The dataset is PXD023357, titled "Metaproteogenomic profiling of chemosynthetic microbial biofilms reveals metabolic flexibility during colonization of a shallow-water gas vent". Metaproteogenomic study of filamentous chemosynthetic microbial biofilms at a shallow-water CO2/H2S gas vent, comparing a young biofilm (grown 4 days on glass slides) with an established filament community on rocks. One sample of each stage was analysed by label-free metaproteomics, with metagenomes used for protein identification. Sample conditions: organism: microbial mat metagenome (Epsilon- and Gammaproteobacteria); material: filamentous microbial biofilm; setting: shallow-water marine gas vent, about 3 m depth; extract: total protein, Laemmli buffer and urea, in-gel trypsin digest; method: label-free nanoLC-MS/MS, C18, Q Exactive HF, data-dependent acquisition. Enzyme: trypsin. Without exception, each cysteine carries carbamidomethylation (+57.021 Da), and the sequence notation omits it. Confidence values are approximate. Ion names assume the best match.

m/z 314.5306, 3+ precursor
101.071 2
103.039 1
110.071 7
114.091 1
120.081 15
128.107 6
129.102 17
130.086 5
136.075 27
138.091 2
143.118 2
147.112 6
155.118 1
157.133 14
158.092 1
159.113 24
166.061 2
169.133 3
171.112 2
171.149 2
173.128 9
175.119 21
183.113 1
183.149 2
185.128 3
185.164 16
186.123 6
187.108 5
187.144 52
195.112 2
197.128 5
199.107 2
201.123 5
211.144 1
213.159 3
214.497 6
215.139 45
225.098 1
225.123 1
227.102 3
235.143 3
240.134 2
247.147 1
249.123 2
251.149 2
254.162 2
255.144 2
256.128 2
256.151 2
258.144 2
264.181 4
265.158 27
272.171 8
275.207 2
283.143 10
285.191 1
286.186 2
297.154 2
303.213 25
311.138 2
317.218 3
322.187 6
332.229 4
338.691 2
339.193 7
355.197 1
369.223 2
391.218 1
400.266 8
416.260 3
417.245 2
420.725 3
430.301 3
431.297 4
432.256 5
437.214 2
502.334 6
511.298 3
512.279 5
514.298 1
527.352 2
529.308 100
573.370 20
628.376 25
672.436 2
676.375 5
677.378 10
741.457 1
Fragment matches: 175.119 -> y1 +R; 303.213 -> y2 +K; 432.256 -> y3 +E; 529.308 -> y4 +P; 265.158 -> y4^2; 628.376 -> y5 +V; 741.457 -> y6 +L; 201.123 -> b2 +VT; 158.092 -> y1-NH3; 286.186 -> y2-NH3; 511.298 -> y4-H2O; 512.279 -> y4-NH3; 256.151 -> y4-H2O^2; 183.113 -> b2-H2O; 173.128 -> a2; 355.197 -> int(PEK)
Ranked matches:
* VTLVPEKR - 99%
Modified residues: none
Formula: C42H76N12O12
Theoretical neutral mass: 940.5706 Da
Error: -0.6 ppm
Intensity explained: 35%
Bond coverage: 6 of 7
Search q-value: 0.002